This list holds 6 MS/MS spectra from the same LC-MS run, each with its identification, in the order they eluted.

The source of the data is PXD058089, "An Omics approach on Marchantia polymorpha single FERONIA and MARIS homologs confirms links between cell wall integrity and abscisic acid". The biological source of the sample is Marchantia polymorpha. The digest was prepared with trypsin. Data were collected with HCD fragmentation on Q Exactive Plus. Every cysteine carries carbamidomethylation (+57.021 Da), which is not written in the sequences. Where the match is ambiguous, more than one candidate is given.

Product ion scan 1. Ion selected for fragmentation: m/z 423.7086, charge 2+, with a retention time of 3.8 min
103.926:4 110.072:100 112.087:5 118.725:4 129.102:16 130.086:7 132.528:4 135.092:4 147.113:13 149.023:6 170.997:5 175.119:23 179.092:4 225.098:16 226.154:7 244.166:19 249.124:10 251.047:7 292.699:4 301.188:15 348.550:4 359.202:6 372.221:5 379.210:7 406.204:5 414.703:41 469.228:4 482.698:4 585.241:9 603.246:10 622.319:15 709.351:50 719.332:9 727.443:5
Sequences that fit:
1. HSSYAGPK | firm, 99%
Cleavages seen: 6 of 7
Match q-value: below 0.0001
Fragment assignments: 110.07 immonium H, 709.35 y7, 414.70 precursor-H2O++, 244.17 y2, 225.10 b2, 129.10 y1-H2O, 301.19 y3, 622.32 y6, 147.11 y1, 585.24 b6-H2O, 226.15 y2-H2O, 130.09 y1-NH3, 372.22 y4

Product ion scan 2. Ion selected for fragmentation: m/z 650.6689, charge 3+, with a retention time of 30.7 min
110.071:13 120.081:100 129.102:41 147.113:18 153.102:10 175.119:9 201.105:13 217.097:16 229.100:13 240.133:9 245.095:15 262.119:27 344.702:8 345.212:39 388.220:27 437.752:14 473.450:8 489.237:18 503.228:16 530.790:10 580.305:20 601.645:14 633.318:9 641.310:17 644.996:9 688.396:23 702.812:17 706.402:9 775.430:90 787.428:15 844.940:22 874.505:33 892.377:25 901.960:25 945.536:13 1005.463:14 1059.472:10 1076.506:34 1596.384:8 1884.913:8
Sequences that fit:
1. FNDTNKGDLAVSSQKPTK | firm, 99%
Cleavages seen: 10 of 17
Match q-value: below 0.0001
Fragment assignments: 120.08 immonium F, 775.43 y7, 129.10 y1-H2O, 345.21 y3, 1076.51 b10, 874.51 y8, 388.22 y7++, 262.12 b2, 901.96 y17++, 892.38 b8, 688.40 y6, 844.94 y16++, 147.11 y1, 503.23 b9++, 787.43 y15++, 245.10 b2-NH3, 601.65 y17+++, 437.75 y8++, 1005.46 b9, 945.54 y9, 1059.47 b10-NH3, 645.00 precursor-NH3+++, 344.70 y6++

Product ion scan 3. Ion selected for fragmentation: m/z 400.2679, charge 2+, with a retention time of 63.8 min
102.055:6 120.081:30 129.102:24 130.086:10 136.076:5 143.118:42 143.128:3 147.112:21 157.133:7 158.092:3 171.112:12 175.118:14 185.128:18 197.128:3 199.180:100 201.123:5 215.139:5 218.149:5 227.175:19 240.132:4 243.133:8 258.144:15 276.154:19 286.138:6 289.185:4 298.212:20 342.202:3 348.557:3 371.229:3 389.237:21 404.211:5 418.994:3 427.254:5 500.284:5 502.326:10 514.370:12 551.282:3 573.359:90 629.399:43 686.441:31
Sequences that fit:
1. IIALLEK | good, 95%
Cleavages seen: 6 of 6
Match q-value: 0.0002
Fragment assignments: 199.18 a2, 573.36 y5, 686.44 y6, 129.10 y1-H2O, 389.24 y3, 147.11 y1, 298.21 b3, 276.15 y2, 227.18 b2, 185.13 internal-IA, 258.14 y2-H2O, 502.33 y4, 130.09 y1-NH3, 243.13 internal-LE, 157.13 internal-IA-CO, 102.06 immonium E, 427.25 internal-ALLE, 215.14 internal-LE-CO, 371.23 y3-H2O

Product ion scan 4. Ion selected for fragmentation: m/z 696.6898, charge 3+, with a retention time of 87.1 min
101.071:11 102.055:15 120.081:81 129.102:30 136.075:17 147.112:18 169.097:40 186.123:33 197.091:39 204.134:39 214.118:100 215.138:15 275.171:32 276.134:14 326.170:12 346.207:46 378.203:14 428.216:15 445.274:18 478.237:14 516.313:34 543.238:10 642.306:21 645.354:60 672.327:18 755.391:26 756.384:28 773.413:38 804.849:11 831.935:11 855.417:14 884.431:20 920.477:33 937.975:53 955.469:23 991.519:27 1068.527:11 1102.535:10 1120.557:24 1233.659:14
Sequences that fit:
1. VNPDSKDVIEAFQEAVAAGK | firm, 99%
Cleavages seen: 14 of 19
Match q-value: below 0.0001
Fragment assignments: 214.12 b2, 120.08 immonium F, 645.35 y7, 937.98 y18++, 346.21 y4, 197.09 b2-NH3, 204.13 y2, 773.41 y8, 516.31 y6, 186.12 a2, 920.48 y9, 275.17 y3, 129.10 y1-H2O, 756.38 y8-NH3, 991.52 y10, 1120.56 y11, 642.31 internal-PDSKDV, 147.11 y1, 445.27 y5, 102.06 immonium E, 428.22 b8++, 855.42 b8, 378.20 y8-H2O++, 276.13 internal-FQ, 101.07 immonium Q, 831.94 y16++, 543.24 internal-PDSKD

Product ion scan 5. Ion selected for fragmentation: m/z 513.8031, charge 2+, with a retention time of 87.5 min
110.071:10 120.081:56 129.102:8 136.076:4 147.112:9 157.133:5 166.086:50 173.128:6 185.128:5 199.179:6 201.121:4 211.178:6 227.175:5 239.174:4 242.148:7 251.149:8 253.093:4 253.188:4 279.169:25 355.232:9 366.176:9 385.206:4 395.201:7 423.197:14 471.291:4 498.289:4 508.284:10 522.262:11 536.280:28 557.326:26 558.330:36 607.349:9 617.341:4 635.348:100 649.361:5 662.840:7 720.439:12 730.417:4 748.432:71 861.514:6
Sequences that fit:
1. IHDGIVIIF | firm, 99%
Cleavages seen: 7 of 8
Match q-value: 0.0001
Fragment assignments: 635.35 b6, 748.43 b7, 120.08 immonium F, 166.09 y1, 536.28 b5, 279.17 y2, 423.20 b4, 720.44 a7, 508.28 a5, 110.07 immonium H, 366.18 b3, 607.35 a6, 251.15 b2, 395.20 a4, 199.18 internal-II-CO, 861.51 b8, 227.18 internal-II, 385.21 internal-DGIV, 253.09 internal-HD, 617.34 b6-H2O, 730.42 b7-H2O

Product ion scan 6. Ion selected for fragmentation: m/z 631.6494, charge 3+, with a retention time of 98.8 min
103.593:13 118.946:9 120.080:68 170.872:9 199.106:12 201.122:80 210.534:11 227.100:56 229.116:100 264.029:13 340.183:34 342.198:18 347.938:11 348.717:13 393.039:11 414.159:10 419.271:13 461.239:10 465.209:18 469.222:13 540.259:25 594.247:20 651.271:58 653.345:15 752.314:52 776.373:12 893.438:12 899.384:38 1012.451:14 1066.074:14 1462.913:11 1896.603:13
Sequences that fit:
1. DLIPEIEAIFTGEGCTK | good, 90%
Cleavages seen: 7 of 16
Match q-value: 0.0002
Fragment assignments: 229.12 b2, 201.12 a2, 120.08 immonium F, 651.27 y6, 227.10 internal-PE, 752.31 y7, 899.38 y8, 340.18 internal-IPE, 540.26 internal-PEIEA, 594.25 y5, 342.20 b3, 465.21 y4, 653.35 internal-PEIEAI, 469.22 internal-PEIE, 199.11 internal-PE-CO, 776.37 y14++